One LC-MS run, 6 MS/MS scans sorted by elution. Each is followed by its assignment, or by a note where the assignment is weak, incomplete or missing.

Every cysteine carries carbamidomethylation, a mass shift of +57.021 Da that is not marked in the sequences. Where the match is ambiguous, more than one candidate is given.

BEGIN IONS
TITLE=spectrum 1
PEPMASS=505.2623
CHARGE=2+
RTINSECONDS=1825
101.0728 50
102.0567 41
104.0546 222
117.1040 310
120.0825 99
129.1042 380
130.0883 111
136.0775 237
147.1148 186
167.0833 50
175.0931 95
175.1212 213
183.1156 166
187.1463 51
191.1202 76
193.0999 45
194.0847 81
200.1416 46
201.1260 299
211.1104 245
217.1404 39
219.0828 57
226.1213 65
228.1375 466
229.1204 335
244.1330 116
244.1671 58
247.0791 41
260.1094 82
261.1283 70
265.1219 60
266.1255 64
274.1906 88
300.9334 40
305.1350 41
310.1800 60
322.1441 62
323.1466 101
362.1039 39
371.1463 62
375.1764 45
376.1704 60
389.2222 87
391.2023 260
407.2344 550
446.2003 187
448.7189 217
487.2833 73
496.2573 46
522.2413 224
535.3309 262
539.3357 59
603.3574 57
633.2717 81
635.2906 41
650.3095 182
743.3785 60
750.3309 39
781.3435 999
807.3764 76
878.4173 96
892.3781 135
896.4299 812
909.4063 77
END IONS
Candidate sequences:
* IDMDKPYK: 95%
Mass error: +14.9 ppm
Bonds covered: 6 of 7
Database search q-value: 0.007
Neutral mass: 1008.510 Da
Fragment assignments:
m/z 896.43: y7
m/z 407.23: y3
m/z 129.10: y1-H2O
m/z 229.12: b2
m/z 201.13: a2
m/z 535.33: y4
m/z 391.20: y6^2
m/z 211.11: b2-H2O
m/z 136.08: imm(Y)
m/z 104.05: imm(M)
m/z 448.72: y7^2
m/z 147.11: y1
m/z 244.13: internal DK
m/z 130.09: y1-NH3
m/z 878.42: y7-H2O
m/z 389.22: y3-H2O
m/z 261.13: internal PY
m/z 310.18: y2
m/z 219.08: internal DM-CO
m/z 496.26: precursor-H2O^2
m/z 375.18: internal MDK
m/z 247.08: internal DM
m/z 362.10: internal DMD

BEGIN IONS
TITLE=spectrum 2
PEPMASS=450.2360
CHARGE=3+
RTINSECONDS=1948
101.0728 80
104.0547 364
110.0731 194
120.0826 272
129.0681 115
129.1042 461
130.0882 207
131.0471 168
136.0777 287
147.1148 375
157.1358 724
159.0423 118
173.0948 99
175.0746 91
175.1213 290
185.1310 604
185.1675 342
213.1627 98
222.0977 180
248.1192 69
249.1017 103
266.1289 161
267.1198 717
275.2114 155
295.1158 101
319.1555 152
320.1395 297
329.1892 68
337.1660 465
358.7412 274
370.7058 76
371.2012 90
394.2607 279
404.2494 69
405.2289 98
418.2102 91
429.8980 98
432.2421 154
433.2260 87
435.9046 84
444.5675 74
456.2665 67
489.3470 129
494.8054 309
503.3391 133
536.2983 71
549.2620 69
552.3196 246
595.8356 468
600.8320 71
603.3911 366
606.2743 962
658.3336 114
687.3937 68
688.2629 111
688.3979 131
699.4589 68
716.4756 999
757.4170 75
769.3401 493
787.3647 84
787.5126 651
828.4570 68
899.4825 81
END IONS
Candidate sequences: no reliable match
Neutral mass: 1347.686 Da

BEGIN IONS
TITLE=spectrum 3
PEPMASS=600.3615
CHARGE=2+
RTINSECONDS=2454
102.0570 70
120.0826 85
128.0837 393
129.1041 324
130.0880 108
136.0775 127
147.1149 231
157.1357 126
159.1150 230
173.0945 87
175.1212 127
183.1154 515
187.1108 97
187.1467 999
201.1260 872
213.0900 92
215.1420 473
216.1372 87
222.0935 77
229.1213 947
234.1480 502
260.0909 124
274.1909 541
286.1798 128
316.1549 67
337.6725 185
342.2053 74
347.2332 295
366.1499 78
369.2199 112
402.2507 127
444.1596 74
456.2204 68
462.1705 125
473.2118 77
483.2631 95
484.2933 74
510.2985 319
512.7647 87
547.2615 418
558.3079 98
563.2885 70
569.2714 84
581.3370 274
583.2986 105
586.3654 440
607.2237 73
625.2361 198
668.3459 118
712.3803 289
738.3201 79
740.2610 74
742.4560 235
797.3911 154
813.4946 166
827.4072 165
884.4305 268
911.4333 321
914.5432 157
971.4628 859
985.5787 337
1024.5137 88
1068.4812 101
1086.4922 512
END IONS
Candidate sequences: no peptide assigned
Neutral mass: 1198.708 Da

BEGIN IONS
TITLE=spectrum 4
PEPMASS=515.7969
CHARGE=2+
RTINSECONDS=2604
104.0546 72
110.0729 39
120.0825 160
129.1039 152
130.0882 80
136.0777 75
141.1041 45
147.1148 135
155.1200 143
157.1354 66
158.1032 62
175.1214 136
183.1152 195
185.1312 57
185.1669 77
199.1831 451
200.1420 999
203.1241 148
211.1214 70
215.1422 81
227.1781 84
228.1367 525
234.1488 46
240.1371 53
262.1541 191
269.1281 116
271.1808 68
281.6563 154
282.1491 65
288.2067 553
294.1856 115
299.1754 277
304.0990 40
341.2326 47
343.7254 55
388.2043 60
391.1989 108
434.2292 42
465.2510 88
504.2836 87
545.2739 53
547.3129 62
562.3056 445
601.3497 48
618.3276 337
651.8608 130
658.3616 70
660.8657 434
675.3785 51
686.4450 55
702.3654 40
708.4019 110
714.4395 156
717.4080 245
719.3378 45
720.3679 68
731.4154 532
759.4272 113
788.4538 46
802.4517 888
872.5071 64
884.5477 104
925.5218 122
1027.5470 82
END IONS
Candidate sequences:
* NLALNIESR via the M+1 peak: 90%
Bonds covered: 7 of 8
Neutral mass: 1029.579 Da (M+1 peak)
Fragment assignments:
m/z 200.14: a2
m/z 802.45: y7
m/z 731.42: y6
m/z 228.14: b2
m/z 618.33: y5
m/z 299.18: b3
m/z 262.15: y2
m/z 175.12: y1
m/z 391.20: y3
m/z 504.28: y4
m/z 271.18: a3
m/z 157.14: internal LA-CO
m/z 282.15: b3-NH3
m/z 185.13: internal LA

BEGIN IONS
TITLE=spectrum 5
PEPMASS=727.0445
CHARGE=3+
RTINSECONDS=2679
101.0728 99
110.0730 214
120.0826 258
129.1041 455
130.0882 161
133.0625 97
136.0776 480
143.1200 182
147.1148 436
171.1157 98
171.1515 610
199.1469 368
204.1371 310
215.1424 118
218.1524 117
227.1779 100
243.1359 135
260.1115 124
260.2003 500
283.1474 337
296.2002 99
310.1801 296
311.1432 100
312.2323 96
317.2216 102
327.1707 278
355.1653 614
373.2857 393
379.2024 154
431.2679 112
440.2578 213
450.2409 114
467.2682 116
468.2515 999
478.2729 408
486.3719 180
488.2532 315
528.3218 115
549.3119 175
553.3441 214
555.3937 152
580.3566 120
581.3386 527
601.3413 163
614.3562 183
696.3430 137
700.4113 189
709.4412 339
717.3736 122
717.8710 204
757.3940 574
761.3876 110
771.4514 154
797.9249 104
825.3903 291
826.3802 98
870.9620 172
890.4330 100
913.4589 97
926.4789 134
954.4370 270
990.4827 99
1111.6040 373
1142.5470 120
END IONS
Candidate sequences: no confident match
Neutral mass: 2178.112 Da

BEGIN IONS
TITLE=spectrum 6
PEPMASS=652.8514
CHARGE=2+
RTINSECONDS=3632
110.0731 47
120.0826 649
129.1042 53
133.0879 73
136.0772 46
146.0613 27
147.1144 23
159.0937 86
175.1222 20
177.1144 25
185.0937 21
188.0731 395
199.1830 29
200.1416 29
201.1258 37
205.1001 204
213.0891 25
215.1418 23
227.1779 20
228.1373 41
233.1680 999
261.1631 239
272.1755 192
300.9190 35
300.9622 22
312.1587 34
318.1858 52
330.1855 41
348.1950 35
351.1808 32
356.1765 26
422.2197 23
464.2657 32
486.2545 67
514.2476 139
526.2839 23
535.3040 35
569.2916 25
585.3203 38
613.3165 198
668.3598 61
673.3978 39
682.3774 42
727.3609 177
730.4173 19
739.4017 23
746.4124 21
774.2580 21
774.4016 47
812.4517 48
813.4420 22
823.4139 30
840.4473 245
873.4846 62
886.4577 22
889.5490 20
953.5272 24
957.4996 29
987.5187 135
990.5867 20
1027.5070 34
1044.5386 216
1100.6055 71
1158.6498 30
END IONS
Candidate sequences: unidentified
Neutral mass: 1303.688 Da

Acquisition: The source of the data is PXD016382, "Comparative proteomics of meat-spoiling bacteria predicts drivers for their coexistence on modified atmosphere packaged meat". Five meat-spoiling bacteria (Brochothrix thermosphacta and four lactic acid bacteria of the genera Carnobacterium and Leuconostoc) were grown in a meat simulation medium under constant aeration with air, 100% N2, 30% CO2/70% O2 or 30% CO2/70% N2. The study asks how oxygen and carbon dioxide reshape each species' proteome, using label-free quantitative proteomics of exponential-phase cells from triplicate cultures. The sample: material: bacterial cells; medium: meat simulation medium; time: exponential growth phase. The proteins had been digested by trypsin. Setup: Q Exactive HF-X, HCD.